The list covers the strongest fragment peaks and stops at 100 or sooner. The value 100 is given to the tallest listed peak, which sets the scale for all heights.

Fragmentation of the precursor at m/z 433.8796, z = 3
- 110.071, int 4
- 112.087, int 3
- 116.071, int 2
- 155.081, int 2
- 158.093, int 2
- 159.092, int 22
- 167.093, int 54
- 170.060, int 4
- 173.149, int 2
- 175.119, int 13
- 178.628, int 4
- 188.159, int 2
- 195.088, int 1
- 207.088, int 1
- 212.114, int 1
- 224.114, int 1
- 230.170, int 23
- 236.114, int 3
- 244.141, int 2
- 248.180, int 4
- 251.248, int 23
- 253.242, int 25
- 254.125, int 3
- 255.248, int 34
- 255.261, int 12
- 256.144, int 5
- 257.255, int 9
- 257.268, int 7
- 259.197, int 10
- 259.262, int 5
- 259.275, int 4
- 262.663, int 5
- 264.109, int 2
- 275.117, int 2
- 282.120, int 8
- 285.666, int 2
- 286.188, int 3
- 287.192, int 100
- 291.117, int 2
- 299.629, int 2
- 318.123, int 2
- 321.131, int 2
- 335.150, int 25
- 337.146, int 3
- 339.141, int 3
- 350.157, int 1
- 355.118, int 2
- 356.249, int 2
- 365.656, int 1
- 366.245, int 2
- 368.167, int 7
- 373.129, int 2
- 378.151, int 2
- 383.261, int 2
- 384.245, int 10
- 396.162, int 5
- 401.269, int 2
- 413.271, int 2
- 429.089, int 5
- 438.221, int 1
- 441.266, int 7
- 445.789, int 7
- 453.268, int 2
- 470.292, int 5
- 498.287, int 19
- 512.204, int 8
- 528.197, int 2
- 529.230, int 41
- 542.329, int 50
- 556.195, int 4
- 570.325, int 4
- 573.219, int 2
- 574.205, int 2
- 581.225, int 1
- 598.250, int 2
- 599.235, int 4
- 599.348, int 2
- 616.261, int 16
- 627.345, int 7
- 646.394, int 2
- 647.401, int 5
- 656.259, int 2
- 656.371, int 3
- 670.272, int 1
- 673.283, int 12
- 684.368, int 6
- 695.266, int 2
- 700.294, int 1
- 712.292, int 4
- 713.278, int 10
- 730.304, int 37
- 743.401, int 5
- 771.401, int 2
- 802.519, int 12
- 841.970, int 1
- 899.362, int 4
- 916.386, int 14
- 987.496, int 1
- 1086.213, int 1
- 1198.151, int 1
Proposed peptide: (tmt)-GPWGGSH(cam)C(cam)R (fairly high)
Modifications: a TMT 6/10/11-plex tag on the N-terminus, carbamidomethylation on H7 and carbamidomethylation on C8 | Calculated mass: 1298.6141 Da | Mass error: +2.2 ppm | Share of listed intensity explained: 59% | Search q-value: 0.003 | Observed mass: 1298.617 Da | Order not fixed by the main ion series: none
Ion assignments: 110.071 [imm. H], 112.087 [imm. R-NH3], 158.093 [y_1-NH3], 159.092 [imm. W], 175.119 [y_1], 230.170 [whole tag], 254.125 [int(SH(cam)-CO)], 259.197 [a_1], 264.109 [int(SH(cam)-H2O)], 282.120 [int(SH(cam))], 287.192 [b_1], 299.629 [y_4-H2O²⁺], 318.123 [y_2-NH3], 321.131 [int(GSH(cam)-H2O)], 335.150 [y_2], 337.146 [y_5²⁺], 339.141 [int(GSH(cam))], 355.118 [int(H(cam)C(cam))], 356.249 [a_2], 365.656 [y_6²⁺], 384.245 [b_2], 396.162 [int(GGSH(cam))], 512.204 [y_3-NH3], 529.230 [y_3], 542.329 [a_3], 570.325 [b_3], 598.250 [y_4-H2O], 599.235 [y_4-NH3], 599.348 [a_4], 616.261 [y_4], 627.345 [b_4], 656.259 [y_5-NH3], 656.371 [a_5], 673.283 [y_5], 684.368 [b_5], 712.292 [y_6-H2O], 713.278 [y_6-NH3], 730.304 [y_6], 743.401 [a_6], 771.401 [b_6], 899.362 [y_7-NH3], 916.386 [y_7]

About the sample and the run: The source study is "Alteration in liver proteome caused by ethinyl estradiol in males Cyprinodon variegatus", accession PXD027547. The sample material stems from Cyprinodon variegatus. Experimental condition: run type: fraction series; material: liver; sex: male; TMT mix: 5 ethinyl estradiol 100 ng/L pools and 5 solvent control (DMSO) pools; time: 7 days exposure. Cleavage enzyme: trypsin. The instrument used was LTQ Orbitrap Elite.